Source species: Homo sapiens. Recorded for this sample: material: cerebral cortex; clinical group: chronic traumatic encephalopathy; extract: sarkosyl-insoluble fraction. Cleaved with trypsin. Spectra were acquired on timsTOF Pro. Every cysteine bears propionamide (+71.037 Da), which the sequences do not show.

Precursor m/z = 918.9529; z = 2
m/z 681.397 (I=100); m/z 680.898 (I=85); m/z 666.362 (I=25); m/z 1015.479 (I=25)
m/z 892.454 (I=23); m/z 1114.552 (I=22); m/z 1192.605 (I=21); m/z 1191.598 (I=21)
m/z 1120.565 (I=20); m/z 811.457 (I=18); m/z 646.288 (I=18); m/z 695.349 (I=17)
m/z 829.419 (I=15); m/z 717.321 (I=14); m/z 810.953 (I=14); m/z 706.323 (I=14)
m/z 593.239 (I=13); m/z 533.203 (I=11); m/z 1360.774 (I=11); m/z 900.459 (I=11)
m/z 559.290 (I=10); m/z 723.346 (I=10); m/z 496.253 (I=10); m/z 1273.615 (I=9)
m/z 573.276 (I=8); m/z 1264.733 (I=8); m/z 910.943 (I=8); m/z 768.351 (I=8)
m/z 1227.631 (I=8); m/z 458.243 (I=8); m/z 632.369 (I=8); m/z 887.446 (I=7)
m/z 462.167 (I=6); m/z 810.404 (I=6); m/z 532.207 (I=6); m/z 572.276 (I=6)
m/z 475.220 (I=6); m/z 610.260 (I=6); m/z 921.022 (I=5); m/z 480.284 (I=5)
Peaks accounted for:
- 480.284: y4
- 666.362: y5
- 892.454: y7
- 1120.565: y9
- 1191.598: y10
- 462.167: b4
- 533.203: b5
- 646.288: b6
- 717.321: b7
- 768.351: b8-CH4SO
- 1192.605: y10 iso1
Interpretation: AM(+15.99)QDALADLPEWYGIK (confidence 0.90)
Elemental formula: C83H125N19O26S
Matched intensity: 27%
Bonds covered: 7 of 15
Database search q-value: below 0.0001
Protein: Leucine--tRNA ligase, mitochondrial (LARS2, Q15031)
Residues: 251-266
Measured neutral mass: 1835.891 Da